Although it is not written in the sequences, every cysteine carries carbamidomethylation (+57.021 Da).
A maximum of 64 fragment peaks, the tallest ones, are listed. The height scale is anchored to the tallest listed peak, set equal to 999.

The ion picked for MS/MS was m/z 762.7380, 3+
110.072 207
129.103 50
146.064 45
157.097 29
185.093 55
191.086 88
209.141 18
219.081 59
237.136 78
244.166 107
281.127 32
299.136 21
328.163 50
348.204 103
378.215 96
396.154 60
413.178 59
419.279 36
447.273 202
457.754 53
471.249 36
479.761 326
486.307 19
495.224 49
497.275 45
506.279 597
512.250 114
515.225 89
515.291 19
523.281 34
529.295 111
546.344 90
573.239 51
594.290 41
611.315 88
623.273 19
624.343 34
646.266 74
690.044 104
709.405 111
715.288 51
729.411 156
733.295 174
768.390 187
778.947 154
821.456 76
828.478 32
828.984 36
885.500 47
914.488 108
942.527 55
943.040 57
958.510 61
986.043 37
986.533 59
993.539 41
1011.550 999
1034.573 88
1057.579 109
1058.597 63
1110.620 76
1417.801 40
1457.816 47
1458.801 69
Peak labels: 110.07: H immonium, 129.10: y(1)-H2O, 157.10: SP-CO internal, 185.09: SP internal, 191.09: a(2), 209.14: HV-CO internal, 219.08: b(2), 237.14: HV internal, 244.17: y(2), 281.13: PSN-H2O internal, 299.14: PSN internal, 328.16: NNV internal, 348.20: PIH internal, 413.18: PSNN internal, 447.27: VPIH internal, 457.75: y(8)^2, 486.31: y(4), 497.28: y(9)-H2O^2, 506.28: y(9)^2, 512.25: PSNNV internal, 611.32: PSNNVV internal, 624.34: y(11)^2, 690.04: y(19)^3, 729.41: y(13)^2, 778.95: y(14)^2, 828.48: y(15)^2, 828.98: y(15)^2 isotope, 885.50: y(16)^2, 914.49: y(8), 942.53: y(17)^2, 986.04: y(18)^2, 993.54: y(9)-H2O, 1011.55: y(9), 1034.57: y(19)^2, 1110.62: y(10), 1457.82: y(13)
First choice: MSPSNNVVPIHVPPTTENKPK
Confidence in the match: 0.99
PTMs: none
Calculated mass: 2285.1838 Da
Mass error: +3.7 ppm
Explained intensity: 65%
Species: Homo sapiens

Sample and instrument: Sample from Homo sapiens. Fragmentation = HCD.